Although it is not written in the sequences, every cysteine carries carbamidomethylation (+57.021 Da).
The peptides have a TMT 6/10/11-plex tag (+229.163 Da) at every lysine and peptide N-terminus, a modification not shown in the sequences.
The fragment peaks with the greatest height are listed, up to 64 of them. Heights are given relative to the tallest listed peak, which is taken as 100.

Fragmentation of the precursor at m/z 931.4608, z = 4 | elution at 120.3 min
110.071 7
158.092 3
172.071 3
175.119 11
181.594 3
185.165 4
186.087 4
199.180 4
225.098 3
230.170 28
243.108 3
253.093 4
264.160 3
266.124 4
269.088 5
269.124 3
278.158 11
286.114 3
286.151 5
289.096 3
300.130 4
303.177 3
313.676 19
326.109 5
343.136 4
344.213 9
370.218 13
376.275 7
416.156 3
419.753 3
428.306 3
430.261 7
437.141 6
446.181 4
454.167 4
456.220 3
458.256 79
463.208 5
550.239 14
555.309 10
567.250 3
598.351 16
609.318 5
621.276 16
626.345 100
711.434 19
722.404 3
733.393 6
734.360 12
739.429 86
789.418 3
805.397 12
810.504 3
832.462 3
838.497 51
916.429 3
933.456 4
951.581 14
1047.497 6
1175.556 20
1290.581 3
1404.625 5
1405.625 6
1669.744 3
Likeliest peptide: NNPAIVIIGNNGQIQYDHQNDGANQALASCQR (very high)
Modifications: only the fixed ones
Precursor mass error: -1.1 ppm
Matched intensity: 84%
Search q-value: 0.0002
From protein: Lectin, mannose-binding, 1 (LMAN1, A0A0B8RVR4)
Position in protein: 19-50
Residues the ladder does not order: I8-D17, H18-Q19, G22-A23
Peak assignments:
  175.12 y1+ +R
  303.18 y2+ +Q
  463.21 y3+ +C
  550.24 y4+ +S
  621.28 y5+ +A
  734.36 y6+ +L
  805.40 y7+ +A
  933.46 y8+ +Q
  1047.50 y9+ +N
  1175.56 y11+ +GA
  1290.58 y12+ +D
  1404.63 y13+ +N
  1669.74 y15+ +HQ
  344.21 b1+ +N
  458.26 b2+ +N
  555.31 b3+ +P
  626.35 b4+ +A
  739.43 b5+ +I
  838.50 b6+ +V
  951.58 b7+ +I
  158.09 y1-NH3+
  286.15 y2-NH3+
  446.18 y3-NH3+
  916.43 y8-NH3+
  609.32 b4-NH3+
  722.40 b5-NH3+
  430.26 a2+
  598.35 a4+
  711.43 a5+
  810.50 a6+
  172.07 internal-GN
  186.09 internal-GQ
  225.10 internal-DH-CO
  243.11 internal-QN
  253.09 internal-DH
  266.12 internal-HQ
  286.11 internal-GNN
  289.10 internal-CQ
  300.13 internal-NGQ
  343.14 internal-GNNG
  416.16 internal-YDH
  110.07 H immonium
  230.17 intact tag
  1405.63 y13+ isotope

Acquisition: The specimen is from Sus scrofa domesticus. Conditions of this sample: material: lung tissue; tmt mix: control and hydrogen sulfide inhalation lung samples; fraction: fraction 4. Enzymatic digestion was performed using trypsin. Recorded with HCD fragmentation (instrument: Orbitrap Fusion Lumos).